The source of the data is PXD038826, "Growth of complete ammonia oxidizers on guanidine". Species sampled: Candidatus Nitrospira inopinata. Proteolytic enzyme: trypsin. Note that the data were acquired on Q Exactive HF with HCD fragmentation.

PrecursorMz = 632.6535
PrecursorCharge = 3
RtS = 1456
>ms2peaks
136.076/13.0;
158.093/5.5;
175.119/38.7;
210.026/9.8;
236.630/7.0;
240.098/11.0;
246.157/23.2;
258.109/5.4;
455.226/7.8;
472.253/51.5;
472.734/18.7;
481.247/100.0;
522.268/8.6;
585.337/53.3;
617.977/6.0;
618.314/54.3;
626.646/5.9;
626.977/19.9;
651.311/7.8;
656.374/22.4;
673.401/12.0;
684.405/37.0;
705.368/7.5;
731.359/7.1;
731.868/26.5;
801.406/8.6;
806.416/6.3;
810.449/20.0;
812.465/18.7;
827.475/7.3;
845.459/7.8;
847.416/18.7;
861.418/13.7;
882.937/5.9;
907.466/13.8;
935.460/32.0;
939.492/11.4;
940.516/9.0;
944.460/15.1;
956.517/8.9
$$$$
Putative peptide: (carb)-AYRGTLTEPGRESPYR [70%]
Labelled peaks:
136.076: immonium Y
158.093: y1-NH3
175.119: y1
472.734: y8-NH3^2+
481.247: y8^2+
522.268: y4
626.646: prec-H2O^3+
626.977: prec-NH3^3+
651.311: y5
705.368: b6
731.359: b13^2+
731.868: y13^2+
801.406: y14-NH3^2+
806.416: b7
861.418: b15^2+
882.937: y15-NH3^2+
907.466: a8
935.460: b8
944.460: y8-NH3